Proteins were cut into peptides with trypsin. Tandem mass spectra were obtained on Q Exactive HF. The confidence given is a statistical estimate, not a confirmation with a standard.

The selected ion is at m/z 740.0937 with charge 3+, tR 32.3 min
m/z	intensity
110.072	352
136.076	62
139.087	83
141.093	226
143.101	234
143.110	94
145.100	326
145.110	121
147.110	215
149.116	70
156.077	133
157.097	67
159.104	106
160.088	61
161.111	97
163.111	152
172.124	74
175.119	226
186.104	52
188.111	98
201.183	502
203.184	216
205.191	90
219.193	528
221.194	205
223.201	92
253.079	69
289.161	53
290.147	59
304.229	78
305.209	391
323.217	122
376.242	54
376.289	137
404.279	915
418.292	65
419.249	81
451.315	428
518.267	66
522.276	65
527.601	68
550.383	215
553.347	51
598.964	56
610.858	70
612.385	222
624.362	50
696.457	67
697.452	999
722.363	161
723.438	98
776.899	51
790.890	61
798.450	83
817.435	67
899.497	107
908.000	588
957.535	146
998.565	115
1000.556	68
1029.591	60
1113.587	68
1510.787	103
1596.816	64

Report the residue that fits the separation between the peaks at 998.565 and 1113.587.
Gap: 115.022 | Match: aspartate (D) | Residue mass: 115.027

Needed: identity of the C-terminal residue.
Arginine (R).

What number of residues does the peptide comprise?
It contains 15 residues.

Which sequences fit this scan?
(itraq8)-VPGK(itraq8)DDVTGEPLVQR
P(correct): 99%
Runners-up: none found

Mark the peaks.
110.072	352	?
136.076	62	?
139.087	83	?
141.093	226	?
143.101	234	?
143.110	94	?
145.100	326	?
145.110	121	?
147.110	215	?
149.116	70	?
156.077	133	?
157.097	67	?
159.104	106	?
160.088	61	?
161.111	97	?
163.111	152	?
172.124	74	?
175.119	226	y1
186.104	52	?
188.111	98	?
201.183	502	?
203.184	216	?
205.191	90	?
219.193	528	?
221.194	205	?
223.201	92	?
253.079	69	?
289.161	53	?
290.147	59	?
304.229	78	?
305.209	391	?
323.217	122	?
376.242	54	?
376.289	137	a1
404.279	915	b1
418.292	65	?
419.249	81	?
451.315	428	?
518.267	66	?
522.276	65	?
527.601	68	?
550.383	215	?
553.347	51	b5++
598.964	56	?
610.858	70	b6++
612.385	222	y5
624.362	50	?
696.457	67	?
697.452	999	?
722.363	161	?
723.438	98	?
776.899	51	?
790.890	61	?
798.450	83	y7
817.435	67	PGK(itraq8)DD internal
899.497	107	y8
908.000	588	y14++
957.535	146	?
998.565	115	y9
1000.556	68	?
1029.591	60	?
1113.587	68	y10
1510.787	103	?
1596.816	64	?